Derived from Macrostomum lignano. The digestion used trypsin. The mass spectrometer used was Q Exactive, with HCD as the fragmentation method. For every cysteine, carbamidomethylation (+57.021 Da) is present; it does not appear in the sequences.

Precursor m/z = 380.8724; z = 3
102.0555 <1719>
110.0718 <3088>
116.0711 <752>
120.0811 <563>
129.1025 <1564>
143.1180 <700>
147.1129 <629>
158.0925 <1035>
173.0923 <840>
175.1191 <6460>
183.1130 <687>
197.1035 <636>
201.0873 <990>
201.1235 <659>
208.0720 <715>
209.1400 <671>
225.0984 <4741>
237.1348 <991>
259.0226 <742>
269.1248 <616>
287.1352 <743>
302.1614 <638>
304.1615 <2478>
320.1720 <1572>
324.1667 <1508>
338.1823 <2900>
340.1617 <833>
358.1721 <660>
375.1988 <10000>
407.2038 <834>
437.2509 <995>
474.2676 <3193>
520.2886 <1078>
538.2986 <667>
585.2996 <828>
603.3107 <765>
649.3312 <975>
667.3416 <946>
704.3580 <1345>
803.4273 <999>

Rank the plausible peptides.
LSHVTEVAER
ID confidence: confident, 99%
Alternative assignments: none in contention

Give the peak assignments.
{"102.06": "E immonium", "110.07": "H immonium", "158.09": "y(1)-NH3", "173.09": "internal-AE-CO", "175.12": "y(1)", "183.11": "b(2)-H2O", "197.10": "internal-SH-CO", "201.09": "internal-AE", "201.12": "b(2)", "209.14": "internal-HV-CO", "225.10": "internal-SH", "237.13": "internal-HV", "287.14": "y(2)-NH3", "302.16": "y(5)^2+", "304.16": "y(2)", "320.17": "b(3)-H2O", "324.17": "internal-SHV", "338.18": "b(3)", "358.17": "y(3)-NH3", "375.20": "y(3)", "437.25": "b(4)", "474.27": "y(4)", "520.29": "b(5)-H2O", "538.30": "b(5)", "585.30": "y(5)-H2O", "603.31": "y(5)", "649.33": "b(6)-H2O", "667.34": "b(6)", "704.36": "y(6)", "803.43": "y(7)"}

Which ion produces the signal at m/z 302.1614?
The peak at m/z 302.1614 comes from y(5)^2+, that is, the last 5 residues (EVAER), charge 2+.

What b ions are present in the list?
b2, b3, b4, b5 and b6.